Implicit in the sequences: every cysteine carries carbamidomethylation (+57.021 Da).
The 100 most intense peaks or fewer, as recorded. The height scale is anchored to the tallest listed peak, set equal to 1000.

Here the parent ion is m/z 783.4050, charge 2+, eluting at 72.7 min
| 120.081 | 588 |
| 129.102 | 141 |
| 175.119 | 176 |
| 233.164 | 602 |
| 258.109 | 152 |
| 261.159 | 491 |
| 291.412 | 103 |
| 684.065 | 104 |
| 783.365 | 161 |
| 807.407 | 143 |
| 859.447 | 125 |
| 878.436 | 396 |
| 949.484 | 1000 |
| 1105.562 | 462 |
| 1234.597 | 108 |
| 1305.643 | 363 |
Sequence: FLAEGVAAETGMTLR 99%
Mods: none
Elemental formula: C68H112N18O22S
Calculated monoisotopic mass: 1564.7919 Da
Explained intensity: 88%
Cleavages seen: 7 of 14
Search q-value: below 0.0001
Precursor neutral mass: 1564.795 Da
Annotation: 120.08: F immonium, 175.12: y1, 233.16: a2, 258.11: internal AEG, 261.16: b2, 807.41: y7, 878.44: y8, 949.48: y9, 1105.56: y11, 1234.60: y12, 1305.64: y13

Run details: The sample derives from Microbacterium sp. The sample: strain: HG3. The peptides come from proteins digested with trypsin. The mass spectrometer was Q Exactive HF.